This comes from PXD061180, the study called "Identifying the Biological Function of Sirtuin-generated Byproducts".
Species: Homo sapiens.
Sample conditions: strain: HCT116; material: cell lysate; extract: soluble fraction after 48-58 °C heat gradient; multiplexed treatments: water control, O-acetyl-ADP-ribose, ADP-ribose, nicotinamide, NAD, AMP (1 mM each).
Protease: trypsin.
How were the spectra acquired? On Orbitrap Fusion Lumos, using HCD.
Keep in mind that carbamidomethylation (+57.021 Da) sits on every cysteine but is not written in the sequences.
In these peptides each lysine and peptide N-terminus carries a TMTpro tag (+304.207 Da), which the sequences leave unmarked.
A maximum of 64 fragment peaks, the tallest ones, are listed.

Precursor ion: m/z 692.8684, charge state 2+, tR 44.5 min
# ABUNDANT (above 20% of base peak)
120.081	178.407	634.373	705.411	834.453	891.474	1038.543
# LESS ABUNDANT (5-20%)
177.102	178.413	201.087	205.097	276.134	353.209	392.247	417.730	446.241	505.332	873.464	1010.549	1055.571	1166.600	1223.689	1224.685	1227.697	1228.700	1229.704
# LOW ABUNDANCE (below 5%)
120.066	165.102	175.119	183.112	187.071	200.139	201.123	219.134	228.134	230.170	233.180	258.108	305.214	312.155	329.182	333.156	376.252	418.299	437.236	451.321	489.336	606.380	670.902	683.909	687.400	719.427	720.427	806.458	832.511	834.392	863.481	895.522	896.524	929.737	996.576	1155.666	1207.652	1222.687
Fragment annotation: 120.066 y1, 219.134 y2, 392.247 b1, 505.332 b2, 634.373 b3, 705.411 b4, 834.453 b5, 891.474 b6, 1038.543 b7, 1166.600 b8, 201.123 y2-H2O, 329.182 y3-H2O, 687.400 b4-H2O, 873.464 b6-H2O, 606.380 a3, 806.458 a5, 863.481 a6, 1010.549 a7, 177.102 int. GF-CO, 187.071 int. EG, 200.139 int. QV-CO, 201.087 int. EA, 205.097 int. GF, 228.134 int. QV, 258.108 int. AEG, 276.134 int. FQ, 333.156 int. GFQ, 120.081 imm. F, 305.214 intact tag
Peptide: SLEAEGFQVT (99%)
Mods: only the fixed ones; Precursor mass error: +1.2 ppm; Intensity explained: 67%; Source protein: Cysteine desulfurase (NFS1, Q9Y697); Protein positions: 165-174; Protein's organism: Homo sapiens